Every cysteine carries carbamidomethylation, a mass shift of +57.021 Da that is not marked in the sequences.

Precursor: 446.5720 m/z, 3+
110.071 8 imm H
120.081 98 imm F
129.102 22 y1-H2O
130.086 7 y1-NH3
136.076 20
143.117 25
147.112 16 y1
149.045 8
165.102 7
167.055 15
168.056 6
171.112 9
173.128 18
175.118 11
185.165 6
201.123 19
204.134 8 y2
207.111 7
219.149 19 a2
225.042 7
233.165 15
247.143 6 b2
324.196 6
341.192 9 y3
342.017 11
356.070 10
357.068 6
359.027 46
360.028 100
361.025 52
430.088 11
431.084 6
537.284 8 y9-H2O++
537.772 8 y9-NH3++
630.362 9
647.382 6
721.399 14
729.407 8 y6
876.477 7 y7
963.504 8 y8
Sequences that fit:
1. VFQSFFQLHGK - 0.99
Modified residues: none | Chemical formula: C65H92N16O15 | Precursor error: +1.0 ppm | Intensity explained: 34% | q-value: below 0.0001 | Protein match: FACT complex subunit SSRP1 (A0A7M7PY79) | Protein's organism: Nasonia vitripennis | Neutral mass: 1336.694 Da | Residues whose order the peaks leave open: V1-F2, F6-L8

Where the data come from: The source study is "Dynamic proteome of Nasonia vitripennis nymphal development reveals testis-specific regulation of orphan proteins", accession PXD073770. The sample was prepared from Nasonia vitripennis. The digesting enzyme was trypsin. The mass spectrometer used for acquisition was Q Exactive HF.